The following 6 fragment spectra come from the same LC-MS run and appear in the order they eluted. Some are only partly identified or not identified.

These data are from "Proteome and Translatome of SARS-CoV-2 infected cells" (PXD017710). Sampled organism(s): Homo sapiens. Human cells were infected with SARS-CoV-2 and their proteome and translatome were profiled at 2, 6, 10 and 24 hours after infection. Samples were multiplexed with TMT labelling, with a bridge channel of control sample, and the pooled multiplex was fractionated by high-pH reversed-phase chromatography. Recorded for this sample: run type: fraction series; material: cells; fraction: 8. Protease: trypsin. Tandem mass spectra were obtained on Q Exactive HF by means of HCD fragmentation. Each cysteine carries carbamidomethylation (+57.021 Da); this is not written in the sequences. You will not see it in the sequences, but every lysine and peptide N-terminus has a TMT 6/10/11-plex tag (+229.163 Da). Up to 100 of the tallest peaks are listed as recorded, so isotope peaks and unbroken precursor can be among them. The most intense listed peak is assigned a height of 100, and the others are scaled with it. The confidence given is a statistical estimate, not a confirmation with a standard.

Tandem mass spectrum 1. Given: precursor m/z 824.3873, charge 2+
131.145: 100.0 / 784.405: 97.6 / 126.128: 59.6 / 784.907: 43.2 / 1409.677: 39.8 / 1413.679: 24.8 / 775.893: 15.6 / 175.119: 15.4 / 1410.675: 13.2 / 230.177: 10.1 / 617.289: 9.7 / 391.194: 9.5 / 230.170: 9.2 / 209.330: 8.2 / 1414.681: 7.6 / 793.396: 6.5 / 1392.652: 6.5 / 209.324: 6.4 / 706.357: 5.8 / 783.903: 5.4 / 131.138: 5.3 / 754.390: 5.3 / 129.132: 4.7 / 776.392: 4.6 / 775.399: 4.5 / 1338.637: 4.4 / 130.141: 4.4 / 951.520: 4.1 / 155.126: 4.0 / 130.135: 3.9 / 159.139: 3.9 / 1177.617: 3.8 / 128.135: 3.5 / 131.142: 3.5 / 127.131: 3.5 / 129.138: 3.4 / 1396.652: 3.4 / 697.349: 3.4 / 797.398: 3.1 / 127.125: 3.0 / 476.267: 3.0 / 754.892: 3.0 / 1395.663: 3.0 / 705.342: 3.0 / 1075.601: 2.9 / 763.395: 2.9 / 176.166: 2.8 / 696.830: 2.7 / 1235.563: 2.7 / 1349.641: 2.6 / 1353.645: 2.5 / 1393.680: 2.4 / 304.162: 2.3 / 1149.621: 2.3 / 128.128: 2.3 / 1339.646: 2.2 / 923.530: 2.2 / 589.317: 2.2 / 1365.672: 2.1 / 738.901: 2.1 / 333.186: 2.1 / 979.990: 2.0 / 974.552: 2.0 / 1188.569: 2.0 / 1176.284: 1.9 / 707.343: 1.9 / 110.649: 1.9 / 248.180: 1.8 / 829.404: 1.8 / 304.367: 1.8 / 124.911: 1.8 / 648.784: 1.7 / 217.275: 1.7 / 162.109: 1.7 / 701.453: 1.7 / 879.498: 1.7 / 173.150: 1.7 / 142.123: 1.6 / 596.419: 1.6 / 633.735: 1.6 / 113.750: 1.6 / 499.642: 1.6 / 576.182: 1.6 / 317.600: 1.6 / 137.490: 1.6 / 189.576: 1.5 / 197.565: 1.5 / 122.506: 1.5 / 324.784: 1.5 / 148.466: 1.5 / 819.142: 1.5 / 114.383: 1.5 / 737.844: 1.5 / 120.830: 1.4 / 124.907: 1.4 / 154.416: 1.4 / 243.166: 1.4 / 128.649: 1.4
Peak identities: nothing assigned
Suggested sequence: unknown

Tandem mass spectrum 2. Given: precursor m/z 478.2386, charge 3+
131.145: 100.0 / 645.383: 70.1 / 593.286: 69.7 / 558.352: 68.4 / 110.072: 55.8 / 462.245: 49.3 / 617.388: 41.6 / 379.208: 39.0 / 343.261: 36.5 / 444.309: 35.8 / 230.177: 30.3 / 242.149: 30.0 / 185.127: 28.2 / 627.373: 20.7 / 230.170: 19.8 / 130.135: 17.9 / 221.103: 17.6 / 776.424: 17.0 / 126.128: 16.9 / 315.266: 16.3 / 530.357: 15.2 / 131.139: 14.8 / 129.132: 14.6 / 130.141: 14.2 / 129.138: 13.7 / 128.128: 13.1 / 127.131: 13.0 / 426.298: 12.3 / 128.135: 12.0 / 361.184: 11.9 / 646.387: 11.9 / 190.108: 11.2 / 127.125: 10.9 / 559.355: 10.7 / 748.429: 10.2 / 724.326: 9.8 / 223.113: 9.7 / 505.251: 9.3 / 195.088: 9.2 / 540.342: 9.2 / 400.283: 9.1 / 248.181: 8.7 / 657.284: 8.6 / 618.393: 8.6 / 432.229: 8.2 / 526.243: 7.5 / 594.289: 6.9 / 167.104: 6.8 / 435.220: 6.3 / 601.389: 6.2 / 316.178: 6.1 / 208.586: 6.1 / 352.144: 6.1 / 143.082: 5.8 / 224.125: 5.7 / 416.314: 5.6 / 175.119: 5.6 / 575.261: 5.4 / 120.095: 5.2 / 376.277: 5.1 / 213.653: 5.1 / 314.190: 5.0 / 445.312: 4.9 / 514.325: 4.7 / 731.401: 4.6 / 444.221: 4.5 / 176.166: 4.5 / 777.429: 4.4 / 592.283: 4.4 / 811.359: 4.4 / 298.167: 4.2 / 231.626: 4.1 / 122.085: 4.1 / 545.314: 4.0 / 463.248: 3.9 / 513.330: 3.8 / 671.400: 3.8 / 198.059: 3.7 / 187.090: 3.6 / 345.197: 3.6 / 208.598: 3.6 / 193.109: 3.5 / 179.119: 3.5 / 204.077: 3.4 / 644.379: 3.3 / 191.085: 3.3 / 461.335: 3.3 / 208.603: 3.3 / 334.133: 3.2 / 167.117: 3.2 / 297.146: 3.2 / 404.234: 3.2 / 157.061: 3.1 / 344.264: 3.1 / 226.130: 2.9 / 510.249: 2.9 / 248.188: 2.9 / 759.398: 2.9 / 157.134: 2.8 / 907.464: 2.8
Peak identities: nothing assigned
Suggested sequence: no reliable match

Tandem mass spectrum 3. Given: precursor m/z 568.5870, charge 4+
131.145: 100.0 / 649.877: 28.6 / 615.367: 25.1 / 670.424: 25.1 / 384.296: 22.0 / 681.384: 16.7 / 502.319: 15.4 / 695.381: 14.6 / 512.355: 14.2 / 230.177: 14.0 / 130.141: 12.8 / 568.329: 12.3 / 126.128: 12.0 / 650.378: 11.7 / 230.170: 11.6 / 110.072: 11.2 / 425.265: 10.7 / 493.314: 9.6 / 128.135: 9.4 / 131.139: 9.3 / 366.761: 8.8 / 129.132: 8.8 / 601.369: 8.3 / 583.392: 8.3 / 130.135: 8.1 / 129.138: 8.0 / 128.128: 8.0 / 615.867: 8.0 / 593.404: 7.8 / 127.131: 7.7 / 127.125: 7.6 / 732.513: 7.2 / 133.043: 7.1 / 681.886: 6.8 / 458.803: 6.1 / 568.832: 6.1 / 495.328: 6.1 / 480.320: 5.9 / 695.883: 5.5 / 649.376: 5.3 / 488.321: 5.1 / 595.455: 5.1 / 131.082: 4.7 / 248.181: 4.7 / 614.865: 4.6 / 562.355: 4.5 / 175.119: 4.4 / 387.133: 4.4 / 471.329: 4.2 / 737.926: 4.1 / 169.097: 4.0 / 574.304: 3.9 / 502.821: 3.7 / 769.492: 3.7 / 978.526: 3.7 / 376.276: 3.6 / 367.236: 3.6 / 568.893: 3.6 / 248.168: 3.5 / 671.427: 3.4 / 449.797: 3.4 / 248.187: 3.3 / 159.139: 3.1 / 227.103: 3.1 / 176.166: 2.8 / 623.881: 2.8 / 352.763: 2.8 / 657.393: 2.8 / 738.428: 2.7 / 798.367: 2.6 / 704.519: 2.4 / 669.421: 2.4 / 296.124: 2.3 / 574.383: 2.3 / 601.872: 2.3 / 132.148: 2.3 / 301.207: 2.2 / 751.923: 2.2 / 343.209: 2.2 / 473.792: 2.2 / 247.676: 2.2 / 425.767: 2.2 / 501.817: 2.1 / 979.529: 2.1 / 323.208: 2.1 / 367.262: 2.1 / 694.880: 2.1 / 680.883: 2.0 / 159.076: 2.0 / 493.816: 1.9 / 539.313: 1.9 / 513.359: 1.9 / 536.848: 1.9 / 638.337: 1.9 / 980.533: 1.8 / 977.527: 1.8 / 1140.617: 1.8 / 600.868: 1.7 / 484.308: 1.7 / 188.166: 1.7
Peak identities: nothing assigned
Suggested sequence: no confident match

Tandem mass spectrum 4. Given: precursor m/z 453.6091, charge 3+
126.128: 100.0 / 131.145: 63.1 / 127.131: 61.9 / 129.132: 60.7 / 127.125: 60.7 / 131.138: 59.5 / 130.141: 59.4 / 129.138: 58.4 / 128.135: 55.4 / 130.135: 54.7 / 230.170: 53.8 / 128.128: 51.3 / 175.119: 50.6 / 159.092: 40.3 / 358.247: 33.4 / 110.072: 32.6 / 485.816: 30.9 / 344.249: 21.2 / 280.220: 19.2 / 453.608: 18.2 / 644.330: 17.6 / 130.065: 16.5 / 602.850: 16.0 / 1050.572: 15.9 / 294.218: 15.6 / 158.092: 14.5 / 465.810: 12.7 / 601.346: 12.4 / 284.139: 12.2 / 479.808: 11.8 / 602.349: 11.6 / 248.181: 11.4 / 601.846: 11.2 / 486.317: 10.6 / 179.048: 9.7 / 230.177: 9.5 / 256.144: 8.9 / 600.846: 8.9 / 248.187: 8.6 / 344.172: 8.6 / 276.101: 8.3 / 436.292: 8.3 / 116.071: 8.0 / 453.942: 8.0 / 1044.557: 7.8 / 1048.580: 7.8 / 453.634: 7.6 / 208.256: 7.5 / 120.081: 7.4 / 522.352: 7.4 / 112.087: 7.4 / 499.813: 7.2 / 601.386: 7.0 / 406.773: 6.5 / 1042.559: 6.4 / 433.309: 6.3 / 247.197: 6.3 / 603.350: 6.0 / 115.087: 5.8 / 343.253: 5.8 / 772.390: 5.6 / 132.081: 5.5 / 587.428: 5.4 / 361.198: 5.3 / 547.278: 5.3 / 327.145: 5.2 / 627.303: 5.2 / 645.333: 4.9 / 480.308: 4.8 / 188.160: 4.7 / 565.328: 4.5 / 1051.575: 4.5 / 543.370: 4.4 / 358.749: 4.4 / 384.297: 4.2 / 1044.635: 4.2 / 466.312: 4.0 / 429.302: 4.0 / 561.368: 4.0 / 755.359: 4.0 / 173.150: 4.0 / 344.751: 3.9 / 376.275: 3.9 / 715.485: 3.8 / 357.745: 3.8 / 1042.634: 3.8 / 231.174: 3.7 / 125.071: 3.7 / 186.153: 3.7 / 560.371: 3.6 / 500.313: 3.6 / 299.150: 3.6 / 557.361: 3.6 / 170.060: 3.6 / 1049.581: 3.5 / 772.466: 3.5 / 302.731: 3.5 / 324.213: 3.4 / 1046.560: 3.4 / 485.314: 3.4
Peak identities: nothing assigned
Suggested sequence: unassigned

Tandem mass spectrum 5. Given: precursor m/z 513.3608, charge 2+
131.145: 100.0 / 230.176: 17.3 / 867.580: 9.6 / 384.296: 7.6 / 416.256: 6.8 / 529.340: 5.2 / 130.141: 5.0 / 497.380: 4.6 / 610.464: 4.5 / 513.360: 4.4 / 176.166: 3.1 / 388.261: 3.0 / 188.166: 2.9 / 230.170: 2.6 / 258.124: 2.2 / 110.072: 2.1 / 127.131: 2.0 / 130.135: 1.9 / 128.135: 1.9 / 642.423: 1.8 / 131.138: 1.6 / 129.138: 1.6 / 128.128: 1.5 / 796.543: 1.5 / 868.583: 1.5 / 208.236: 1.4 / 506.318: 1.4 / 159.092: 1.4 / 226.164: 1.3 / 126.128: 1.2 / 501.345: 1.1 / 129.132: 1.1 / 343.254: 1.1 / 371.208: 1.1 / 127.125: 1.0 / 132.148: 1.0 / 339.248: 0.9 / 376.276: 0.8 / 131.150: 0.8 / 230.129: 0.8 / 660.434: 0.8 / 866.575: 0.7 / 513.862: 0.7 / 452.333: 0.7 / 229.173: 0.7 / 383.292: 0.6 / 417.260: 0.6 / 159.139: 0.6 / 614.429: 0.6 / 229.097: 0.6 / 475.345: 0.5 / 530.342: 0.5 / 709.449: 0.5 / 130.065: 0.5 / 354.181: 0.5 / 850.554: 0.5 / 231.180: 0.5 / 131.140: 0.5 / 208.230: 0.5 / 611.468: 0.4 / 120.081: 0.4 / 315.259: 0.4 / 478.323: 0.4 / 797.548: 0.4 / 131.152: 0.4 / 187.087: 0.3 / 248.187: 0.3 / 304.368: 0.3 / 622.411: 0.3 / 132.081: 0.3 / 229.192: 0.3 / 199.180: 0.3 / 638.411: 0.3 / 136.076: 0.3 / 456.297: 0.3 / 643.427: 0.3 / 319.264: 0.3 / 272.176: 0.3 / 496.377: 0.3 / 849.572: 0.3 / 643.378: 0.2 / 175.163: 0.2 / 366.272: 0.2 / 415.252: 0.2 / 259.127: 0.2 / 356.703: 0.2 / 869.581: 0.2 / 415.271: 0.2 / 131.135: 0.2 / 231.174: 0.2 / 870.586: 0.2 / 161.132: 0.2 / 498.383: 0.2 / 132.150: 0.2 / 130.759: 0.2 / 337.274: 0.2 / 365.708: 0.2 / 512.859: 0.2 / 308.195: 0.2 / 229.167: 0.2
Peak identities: nothing assigned
Suggested sequence: no reliable match

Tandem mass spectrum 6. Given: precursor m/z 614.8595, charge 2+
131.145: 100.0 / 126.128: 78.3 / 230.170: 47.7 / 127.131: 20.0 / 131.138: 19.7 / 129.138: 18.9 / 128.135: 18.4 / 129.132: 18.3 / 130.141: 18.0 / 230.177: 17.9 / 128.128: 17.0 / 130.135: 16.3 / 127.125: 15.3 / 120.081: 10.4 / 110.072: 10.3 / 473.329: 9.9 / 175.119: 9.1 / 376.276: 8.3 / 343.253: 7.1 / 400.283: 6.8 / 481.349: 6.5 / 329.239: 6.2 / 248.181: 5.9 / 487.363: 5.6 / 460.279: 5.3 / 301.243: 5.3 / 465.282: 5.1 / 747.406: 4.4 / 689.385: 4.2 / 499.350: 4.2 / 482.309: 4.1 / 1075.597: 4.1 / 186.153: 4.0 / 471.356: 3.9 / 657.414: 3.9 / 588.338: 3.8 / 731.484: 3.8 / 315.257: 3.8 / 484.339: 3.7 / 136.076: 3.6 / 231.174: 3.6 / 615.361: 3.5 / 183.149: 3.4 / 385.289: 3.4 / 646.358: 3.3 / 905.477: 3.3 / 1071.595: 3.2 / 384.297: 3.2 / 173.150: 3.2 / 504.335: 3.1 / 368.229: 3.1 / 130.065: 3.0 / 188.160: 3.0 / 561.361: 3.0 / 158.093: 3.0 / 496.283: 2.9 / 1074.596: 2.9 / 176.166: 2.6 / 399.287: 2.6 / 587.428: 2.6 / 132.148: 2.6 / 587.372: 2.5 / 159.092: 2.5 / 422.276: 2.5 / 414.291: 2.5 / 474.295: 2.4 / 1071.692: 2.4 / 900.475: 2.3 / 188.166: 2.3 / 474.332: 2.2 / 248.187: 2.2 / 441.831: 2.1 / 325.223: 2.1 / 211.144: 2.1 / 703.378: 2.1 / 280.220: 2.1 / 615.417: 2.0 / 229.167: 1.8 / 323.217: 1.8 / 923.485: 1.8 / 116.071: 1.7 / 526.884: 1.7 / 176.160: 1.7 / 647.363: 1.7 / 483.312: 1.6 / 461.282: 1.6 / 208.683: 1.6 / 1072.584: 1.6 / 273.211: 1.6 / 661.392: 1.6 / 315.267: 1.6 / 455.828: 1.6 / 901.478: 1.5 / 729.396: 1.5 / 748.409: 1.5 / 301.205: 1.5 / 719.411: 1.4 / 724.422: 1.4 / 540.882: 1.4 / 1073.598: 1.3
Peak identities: 175.119 [y1]; 482.309 [y4]; 900.475 [y7]; 329.239 [b1]; 460.279 [b2]; 646.358 [b3]; 747.406 [b4]; 158.093 [y1-NH3]; 368.229 [y3-NH3]; 465.282 [y4-NH3]; 729.396 [b4-H2O]; 301.243 [a1]; 719.411 [a4]; 159.092 [immonium W]; 230.170 [tag ion]; 126.128 [reporter]; 127.125 [reporter]; 127.131 [reporter]; 128.128 [reporter]; 128.135 [reporter]; 129.132 [reporter]; 129.138 [reporter]; 130.135 [reporter]; 130.141 [reporter]; 131.138 [reporter]; 131.145 [reporter]; 132.148 [reporter 13C]; 231.174 [tag ion 13C]; 461.282 [b2 13C]; 483.312 [y4 13C]; 647.363 [b3 13C]; 748.409 [b4 13C]; 901.478 [y7 13C]
Suggested sequence: VMWTPPLR (moderate)